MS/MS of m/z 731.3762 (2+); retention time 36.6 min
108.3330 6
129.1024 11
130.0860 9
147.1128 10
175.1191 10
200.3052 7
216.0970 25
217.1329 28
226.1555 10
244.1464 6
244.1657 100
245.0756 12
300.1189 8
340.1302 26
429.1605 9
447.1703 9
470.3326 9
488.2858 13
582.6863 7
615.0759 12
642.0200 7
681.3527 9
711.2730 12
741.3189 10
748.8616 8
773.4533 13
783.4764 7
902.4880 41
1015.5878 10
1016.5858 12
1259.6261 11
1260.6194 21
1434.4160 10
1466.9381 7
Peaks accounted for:
y1 175.1191
b3-H2O 300.1189
b4-H2O 429.1605
b4 447.1703
y6 773.4533
y7 902.4880
y8 1015.5878
y8 iso1 1016.5858
y10 1259.6261
Rank 1: TTDEIEKEIIDR, 90%
Modified residues: none
Mass error: +1.4 ppm
Matched intensity: 24%
Cleavages seen: 5 of 11
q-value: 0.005
Protein match: Multidrug efflux pump (CD630_24070, Q181Y9)
Taxon: Clostridioides difficile
Measured neutral mass: 1460.738 Da
Order taken from the database: D3-E4, K7-D11

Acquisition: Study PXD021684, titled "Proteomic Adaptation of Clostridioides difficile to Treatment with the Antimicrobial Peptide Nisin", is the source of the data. The analysed material came from Clostridioides difficile 630. Sonication lysis, membrane enrichment by ultracentrifugation with high-salt/carbonate washes, cytosolic supernatant; SDS-PAGE, lanes cut into slices, in-gel trypsin digestion; nanoLC C18 80 min gradient; cytosol on LTQ Orbitrap XL top5, membrane on Q Exactive top10. Digestion protease: trypsin. Ions fragmented via HCD.